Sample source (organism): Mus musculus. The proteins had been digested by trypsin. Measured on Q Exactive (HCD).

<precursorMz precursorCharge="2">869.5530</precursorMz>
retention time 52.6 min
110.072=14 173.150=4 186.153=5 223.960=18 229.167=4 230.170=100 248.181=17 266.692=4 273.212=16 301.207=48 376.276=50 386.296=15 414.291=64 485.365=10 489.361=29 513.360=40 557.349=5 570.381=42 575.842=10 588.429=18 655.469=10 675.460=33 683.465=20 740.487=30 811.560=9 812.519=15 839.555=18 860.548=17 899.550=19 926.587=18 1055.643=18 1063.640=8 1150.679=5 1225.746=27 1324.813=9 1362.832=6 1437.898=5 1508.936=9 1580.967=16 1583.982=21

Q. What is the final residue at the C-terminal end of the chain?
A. K, lysine.

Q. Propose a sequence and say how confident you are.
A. (+229.16)-ALVGLGVSHSVLK(+229.16)
Est. probability: 99%
Other possibilities: none in contention

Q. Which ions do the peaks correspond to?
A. {"y1": 376.28, "y2": 489.36, "y3": 588.43, "y4": 675.46, "y5": 812.52, "y6": 899.55, "y8": 1055.64, "y10": 1225.75, "y11": 1324.81, "y12": 1437.90, "b1": 301.21, "b2": 414.29, "b3": 513.36, "b4": 570.38, "b5": 683.47, "b6": 740.49, "b7": 839.56, "b8": 926.59, "b9": 1063.64, "b10": 1150.68, "b10²⁺": 575.84, "b12": 1362.83, "a1": 273.21, "a2": 386.30, "a3": 485.37, "a5": 655.47, "a7": 811.56, "precursor-H2O²⁺": 860.55, "imm. H": 110.07, "whole tag": 230.17}